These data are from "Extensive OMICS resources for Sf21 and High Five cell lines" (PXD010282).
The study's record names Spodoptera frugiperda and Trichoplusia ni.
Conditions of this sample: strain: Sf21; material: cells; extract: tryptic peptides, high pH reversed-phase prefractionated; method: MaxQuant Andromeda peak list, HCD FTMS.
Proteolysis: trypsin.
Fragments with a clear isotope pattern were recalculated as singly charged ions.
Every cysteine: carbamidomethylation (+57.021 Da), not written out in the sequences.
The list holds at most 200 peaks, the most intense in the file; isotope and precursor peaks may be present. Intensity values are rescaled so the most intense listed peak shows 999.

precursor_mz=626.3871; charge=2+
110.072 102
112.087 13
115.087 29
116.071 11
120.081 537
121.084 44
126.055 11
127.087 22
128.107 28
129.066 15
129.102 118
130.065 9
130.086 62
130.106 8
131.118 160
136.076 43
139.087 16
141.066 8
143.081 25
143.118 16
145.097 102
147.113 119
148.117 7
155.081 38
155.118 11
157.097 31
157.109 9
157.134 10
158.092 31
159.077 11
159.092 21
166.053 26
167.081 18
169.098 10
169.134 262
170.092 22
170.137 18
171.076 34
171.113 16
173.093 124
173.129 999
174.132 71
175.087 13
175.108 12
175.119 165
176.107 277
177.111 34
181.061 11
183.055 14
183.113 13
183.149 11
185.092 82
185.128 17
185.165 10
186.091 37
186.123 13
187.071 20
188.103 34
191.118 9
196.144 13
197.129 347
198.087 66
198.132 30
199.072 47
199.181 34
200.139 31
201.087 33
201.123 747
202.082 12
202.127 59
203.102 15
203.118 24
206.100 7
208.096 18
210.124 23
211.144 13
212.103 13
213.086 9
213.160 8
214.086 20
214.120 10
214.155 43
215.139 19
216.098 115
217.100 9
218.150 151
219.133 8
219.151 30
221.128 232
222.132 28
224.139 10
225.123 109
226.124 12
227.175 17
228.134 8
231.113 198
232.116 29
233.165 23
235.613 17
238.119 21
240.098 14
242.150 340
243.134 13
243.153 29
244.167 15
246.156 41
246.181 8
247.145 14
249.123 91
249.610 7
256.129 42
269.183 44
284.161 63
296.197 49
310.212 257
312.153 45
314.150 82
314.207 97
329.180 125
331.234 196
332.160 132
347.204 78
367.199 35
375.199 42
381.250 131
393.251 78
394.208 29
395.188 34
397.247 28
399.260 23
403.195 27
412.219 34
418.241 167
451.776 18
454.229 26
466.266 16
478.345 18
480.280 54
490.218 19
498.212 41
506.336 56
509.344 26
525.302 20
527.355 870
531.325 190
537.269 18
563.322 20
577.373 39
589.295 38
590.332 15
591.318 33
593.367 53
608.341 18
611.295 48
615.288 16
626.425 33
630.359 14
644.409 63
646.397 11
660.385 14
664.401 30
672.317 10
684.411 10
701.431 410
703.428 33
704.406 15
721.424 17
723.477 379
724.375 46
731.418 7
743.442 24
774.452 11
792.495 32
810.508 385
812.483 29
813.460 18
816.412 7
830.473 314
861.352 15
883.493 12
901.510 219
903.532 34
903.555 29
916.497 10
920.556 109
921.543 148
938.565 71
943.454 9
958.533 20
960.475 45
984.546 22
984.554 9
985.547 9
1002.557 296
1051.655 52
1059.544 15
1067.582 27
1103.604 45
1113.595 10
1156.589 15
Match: SIIQSPVPVIAK
Confidence: very strong, 99%
Mods: none; Molecular formula: C58H102N14O16; Matched intensity: 41%; Bonds covered: 8 of 11; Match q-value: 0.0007
Peak assignments:
147.113 y1 +K
218.150 y2 +A
331.234 y3 +I
527.355 y5 +PV
723.477 y7 +PV
810.508 y8 +S
938.565 y9 +Q
1051.655 y10 +I
201.123 b2 +SI
314.207 b3 +I
921.543 b9
129.102 y1-H2O
130.086 y1-NH3
200.139 y2-H2O
792.495 y8-H2O
397.247 y8-NH3++
920.556 y9-H2O
183.113 b2-H2O
296.197 b3-H2O
608.341 b6-H2O
903.532 b9-H2O
173.129 a2
284.161 internal SPV
310.212 internal PVI
329.180 internal IQS
381.250 internal PVIA
393.251 internal PVPV
412.219 internal QSPV
506.336 internal PVPVI
577.373 internal PVPVIA
130.106 y1-H2O iso1
148.117 y1 iso1
174.132 a2 iso1
202.127 b2 iso1
219.151 y2 iso1